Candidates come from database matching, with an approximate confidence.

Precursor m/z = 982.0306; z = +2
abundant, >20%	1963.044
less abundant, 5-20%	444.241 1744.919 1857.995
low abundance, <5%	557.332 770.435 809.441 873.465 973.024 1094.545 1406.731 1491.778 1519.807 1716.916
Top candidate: VADALTKAVGHLDDLPGALS
P(correct): 0.90
Modified residues: none
Formula: C86H143N23O29
Monoisotopic mass: 1962.0422 Da
Precursor error: +2.3 ppm
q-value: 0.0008
Marked peaks:
1963.044,p
1857.995,b19
1744.919,b18
444.241,y5
1519.807,b15
1406.731,b14
1716.916,a18
973.024,p-H2O++
770.435,b8
557.332,y6
1094.545,y11

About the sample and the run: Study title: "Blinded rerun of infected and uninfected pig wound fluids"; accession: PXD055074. The sample analysed here came from Sus scrofa domesticus. Conditions of this sample: material: wound fluid from dressing; time: 24 hours post infection (day 1); extract: endogenous peptides (30 kDa filtrate). Digestion enzyme: trypsin. The measurements were made on timsTOF HT.